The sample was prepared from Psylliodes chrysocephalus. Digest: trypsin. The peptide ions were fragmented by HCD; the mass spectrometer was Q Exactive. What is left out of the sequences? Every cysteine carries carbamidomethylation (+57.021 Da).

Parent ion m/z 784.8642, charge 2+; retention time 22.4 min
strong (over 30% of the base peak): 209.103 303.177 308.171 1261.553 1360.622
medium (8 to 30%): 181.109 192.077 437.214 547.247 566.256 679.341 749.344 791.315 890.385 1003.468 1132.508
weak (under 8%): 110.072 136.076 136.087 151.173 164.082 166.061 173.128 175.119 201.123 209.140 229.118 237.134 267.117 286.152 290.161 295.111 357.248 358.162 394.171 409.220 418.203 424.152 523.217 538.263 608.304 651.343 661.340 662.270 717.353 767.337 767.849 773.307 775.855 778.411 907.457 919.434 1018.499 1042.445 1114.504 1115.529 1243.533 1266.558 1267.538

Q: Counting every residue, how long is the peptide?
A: Residue count: 13.

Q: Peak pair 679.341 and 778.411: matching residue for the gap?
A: Measured gap 99.070 versus residue mass 99.068: a match to valine (V).

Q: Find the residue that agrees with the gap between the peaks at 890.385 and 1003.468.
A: Gap: 113.083 | Match: leucine or isoleucine (L/I) | Residue mass: 113.084

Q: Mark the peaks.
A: 175.119 (y1 +R), 303.177 (y2 +Q), 418.203 (y3 +D), 547.247 (y4 +E), 662.270 (y5 +D), 791.315 (y6 +E), 890.385 (y7 +V), 1003.468 (y8 +L), 1132.508 (y9 +E), 1261.553 (y10 +E), 1360.622 (y11 +V), 749.344 (y12(2+) +H), 209.103 (b2 +AH), 308.171 (b3 +V), 437.214 (b4 +E), 566.256 (b5 +E), 679.341 (b6 +L), 778.411 (b7 +V), 907.457 (b8 +E), 1266.558 (b11 +DED), 286.152 (y2-NH3), 773.307 (y6-H2O), 1114.504 (y9-H2O), 1243.533 (y10-H2O), 290.161 (b3-H2O), 181.109 (a2), 409.220 (a4), 538.263 (a5), 651.343 (a6), 775.855 (precursor-H2O(2+)), 201.123 (int VE-CO), 209.140 (int HV-CO), 229.118 (int VE), 237.134 (int HV), 358.162 (int VEE), 110.072 (immonium H)

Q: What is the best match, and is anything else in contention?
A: AHVEELVEDEDQR
Posterior probability: 0.99
Lower-ranked matches: none close

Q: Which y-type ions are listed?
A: y1, y2, y3, y4, y5, y6, y7, y8, y9, y10, y11 and y12.